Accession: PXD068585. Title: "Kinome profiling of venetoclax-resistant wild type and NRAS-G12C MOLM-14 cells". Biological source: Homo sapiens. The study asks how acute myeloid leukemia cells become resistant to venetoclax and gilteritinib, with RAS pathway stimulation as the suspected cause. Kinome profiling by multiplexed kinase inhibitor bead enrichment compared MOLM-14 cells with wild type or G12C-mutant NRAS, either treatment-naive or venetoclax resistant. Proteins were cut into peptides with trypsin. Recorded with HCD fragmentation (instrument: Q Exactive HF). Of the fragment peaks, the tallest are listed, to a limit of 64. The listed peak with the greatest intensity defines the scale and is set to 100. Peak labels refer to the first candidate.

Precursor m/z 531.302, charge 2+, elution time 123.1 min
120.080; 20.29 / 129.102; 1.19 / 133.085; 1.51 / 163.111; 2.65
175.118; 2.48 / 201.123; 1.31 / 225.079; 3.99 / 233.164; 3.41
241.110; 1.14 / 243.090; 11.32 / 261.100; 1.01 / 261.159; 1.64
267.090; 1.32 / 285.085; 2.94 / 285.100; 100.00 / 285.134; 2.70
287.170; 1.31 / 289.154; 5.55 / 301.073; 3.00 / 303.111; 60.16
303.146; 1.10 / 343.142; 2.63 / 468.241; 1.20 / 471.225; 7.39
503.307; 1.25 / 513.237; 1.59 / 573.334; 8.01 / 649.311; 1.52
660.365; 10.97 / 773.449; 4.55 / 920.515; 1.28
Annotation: immonium F (120.080), y1 (175.118), a2 (261.159), y5++ (287.170), b2 (289.154), y5 (573.334), y6 (660.365), y7 (773.449), y8 (920.515)
Peptide: (ac)-VFLSPTSLR, 90%
Calculated monoisotopic mass: 1060.5917 Da
Backbone bonds with an ion: 5 of 8
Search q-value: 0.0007
Protein: Proto-oncogene tyrosine-protein kinase receptor Ret (RET, P07949)
Location: 125-133
Neutral mass: 1060.589 Da
Residues whose order the peaks leave open: P5-L8